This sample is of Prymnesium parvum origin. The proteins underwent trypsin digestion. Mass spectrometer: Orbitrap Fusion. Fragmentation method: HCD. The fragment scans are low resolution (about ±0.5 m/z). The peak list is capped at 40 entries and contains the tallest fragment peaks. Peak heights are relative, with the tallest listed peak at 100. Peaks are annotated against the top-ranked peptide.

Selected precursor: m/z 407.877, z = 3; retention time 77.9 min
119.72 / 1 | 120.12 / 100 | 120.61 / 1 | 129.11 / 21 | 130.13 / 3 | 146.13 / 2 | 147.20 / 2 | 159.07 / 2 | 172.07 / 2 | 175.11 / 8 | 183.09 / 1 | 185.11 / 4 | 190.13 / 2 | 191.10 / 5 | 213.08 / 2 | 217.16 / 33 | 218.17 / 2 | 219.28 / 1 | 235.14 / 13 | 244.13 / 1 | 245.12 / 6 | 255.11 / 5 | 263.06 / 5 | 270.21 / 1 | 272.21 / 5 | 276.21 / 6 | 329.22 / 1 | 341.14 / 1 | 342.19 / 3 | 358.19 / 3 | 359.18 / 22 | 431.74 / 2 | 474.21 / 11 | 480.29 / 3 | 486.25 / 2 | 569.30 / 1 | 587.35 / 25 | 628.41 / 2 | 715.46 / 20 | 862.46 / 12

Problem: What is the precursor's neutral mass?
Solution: The calculation (m/z − 1.00728) × 3 returns 1220.609 Da.

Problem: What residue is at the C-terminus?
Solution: Arginine, symbol R.

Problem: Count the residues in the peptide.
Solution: Length: 10 residues.

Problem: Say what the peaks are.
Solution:
m/z 175.11: y1
m/z 272.21: y2
m/z 359.18: y3
m/z 474.21: y4
m/z 587.35: y5
m/z 715.46: y6
m/z 358.19: y6 2+
m/z 862.46: y7
m/z 480.29: y8 2+
m/z 263.06: b2
m/z 255.11: y2-NH3
m/z 245.12: b2-H2O
m/z 235.14: a2
m/z 120.12: imm(F)

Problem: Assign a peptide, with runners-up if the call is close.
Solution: FDPFKLDSPR
Confidence in the match: 99%
Also possible: none found

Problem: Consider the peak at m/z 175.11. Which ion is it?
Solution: Peak at m/z 175.11, assigned y1: the last residue (R), charge 1+.